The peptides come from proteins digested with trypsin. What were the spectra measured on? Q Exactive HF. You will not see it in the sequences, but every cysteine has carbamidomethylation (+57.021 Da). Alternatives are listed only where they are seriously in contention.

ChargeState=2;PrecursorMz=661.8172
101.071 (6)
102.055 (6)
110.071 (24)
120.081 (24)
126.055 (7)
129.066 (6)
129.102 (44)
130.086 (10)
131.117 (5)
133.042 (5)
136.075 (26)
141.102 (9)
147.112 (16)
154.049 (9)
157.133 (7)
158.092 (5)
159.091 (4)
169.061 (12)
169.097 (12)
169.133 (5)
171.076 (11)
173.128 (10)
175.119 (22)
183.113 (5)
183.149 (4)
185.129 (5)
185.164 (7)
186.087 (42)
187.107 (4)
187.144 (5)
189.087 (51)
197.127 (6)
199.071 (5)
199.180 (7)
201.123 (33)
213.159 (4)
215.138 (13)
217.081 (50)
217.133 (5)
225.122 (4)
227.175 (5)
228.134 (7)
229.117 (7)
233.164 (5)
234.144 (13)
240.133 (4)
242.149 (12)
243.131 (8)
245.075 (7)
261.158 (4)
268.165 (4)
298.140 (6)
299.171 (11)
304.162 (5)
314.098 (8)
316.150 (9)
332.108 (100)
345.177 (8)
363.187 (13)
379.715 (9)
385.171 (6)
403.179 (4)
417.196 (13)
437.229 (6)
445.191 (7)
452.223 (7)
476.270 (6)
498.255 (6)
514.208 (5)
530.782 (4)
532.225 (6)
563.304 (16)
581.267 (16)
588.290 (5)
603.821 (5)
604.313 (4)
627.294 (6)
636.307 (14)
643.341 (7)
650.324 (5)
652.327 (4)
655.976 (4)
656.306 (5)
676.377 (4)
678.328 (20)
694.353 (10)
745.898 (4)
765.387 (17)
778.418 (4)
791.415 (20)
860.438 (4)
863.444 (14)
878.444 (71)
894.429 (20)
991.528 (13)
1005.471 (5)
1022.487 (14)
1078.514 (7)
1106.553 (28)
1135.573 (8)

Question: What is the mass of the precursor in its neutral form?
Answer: 1321.620 Da, calculated as (m/z − 1.00728) × 2.

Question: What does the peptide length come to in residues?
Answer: 12 residues.

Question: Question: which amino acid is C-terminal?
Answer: That is lysine (K).

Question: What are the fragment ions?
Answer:
* 147.112 = y1 +K
* 234.144 = y2 +S
* 363.187 = y3 +E
* 476.270 = y4 +I
* 563.304 = y5 +S
* 678.328 = y6 +D
* 791.415 = y7 +L
* 878.444 = y8 +S
* 991.528 = y9 +I
* 1106.553 = y10 +D
* 217.081 = b2 +SE
* 332.108 = b3 +D
* 445.191 = b4 +I
* 532.225 = b5 +S
* 129.102 = y1-H2O
* 130.086 = y1-NH3
* 345.177 = y3-H2O
* 860.438 = y8-H2O
* 199.071 = b2-H2O
* 314.098 = b3-H2O
* 514.208 = b5-H2O
* 627.294 = b6-H2O
* 189.087 = a2
* 417.196 = a4
* 298.140 = internal DIS-H2O
* 316.150 = internal DIS
* 403.179 = internal SLDS
* 102.055 = imm(E)

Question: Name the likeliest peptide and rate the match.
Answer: SEDISLDSIESK
Reliability: near certain, 99%
Likely co-fragmented peptide: GQLQEALENYR (2+), giving y1 175.119, b2 186.087, b3 299.171, y3 452.223, y4 581.267, y5 694.353, y6 765.387, y7 894.429, y8 1022.487, y9 1135.573